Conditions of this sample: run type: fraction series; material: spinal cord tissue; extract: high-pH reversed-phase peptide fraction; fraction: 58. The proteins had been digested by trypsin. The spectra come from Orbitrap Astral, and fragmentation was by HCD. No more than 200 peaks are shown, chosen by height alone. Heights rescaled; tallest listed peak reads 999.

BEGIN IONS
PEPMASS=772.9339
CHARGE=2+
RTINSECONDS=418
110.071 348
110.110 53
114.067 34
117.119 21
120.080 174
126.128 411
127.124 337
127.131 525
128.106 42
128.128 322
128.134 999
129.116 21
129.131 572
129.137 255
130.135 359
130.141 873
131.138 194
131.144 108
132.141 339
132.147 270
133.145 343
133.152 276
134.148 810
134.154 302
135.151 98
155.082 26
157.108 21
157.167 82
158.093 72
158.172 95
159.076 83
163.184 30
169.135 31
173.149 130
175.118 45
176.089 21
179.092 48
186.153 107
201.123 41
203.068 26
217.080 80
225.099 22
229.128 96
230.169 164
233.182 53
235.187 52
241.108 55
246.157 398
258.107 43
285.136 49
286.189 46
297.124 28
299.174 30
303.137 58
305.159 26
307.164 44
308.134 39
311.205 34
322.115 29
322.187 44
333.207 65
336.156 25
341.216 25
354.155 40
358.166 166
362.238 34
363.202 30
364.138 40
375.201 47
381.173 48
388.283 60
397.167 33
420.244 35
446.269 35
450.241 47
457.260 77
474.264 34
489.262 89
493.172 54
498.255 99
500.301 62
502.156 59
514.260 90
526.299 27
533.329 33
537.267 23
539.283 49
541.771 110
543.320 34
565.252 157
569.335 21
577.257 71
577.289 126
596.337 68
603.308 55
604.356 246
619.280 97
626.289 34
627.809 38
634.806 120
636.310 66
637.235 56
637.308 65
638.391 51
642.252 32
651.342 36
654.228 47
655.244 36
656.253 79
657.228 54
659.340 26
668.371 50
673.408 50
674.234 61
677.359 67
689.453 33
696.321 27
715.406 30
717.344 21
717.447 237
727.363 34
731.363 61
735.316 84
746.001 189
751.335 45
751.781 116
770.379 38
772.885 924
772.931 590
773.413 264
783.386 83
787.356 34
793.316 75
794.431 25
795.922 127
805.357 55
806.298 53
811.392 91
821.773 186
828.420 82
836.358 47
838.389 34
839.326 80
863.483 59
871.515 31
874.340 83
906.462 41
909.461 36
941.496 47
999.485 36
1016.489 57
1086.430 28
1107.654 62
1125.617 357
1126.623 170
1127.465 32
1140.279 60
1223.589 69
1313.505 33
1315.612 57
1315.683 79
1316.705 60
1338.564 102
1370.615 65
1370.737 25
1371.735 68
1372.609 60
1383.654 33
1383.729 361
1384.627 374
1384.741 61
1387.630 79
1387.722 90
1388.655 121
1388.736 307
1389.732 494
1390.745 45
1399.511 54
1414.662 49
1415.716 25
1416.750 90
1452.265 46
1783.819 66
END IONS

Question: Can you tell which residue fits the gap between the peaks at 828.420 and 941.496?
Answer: The gap comes to 113.076. The residue that fits is leucine or isoleucine (L/I), residue mass 113.084.

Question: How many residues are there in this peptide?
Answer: 12 residues.

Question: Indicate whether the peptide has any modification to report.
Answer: Yes, it has a TMTpro tag on the N-terminus.

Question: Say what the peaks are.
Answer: 175.118 y1; 246.157 y2; 375.201 y3; 474.264 y4; 603.308 y5; 731.363 y7; 828.420 y8; 941.496 y9; 1125.617 y11; 420.244 b1; 533.329 b2; 604.356 b3; 717.447 b4; 871.515 b6; 1370.737 b11; 157.108 y1-18; 158.093 y1-17; 229.128 y2-17; 358.166 y3-17; 811.392 y8-17; 498.255 y10-17^2+; 689.453 a4; 772.931 p^2+; 258.107 int(GAE); 126.128 tag reporter; 127.124 tag reporter; 127.131 tag reporter; 128.128 tag reporter; 128.134 tag reporter; 129.131 tag reporter; 129.137 tag reporter; 130.135 tag reporter; 130.141 tag reporter; 131.138 tag reporter; 131.144 tag reporter; 132.141 tag reporter; 132.147 tag reporter; 133.145 tag reporter; 133.152 tag reporter; 134.148 tag reporter; 134.154 tag reporter; 135.151 tag reporter; 1126.623 y11 iso1

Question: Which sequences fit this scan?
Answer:
* (tmtpro)-DLALPGAEVEAR 99%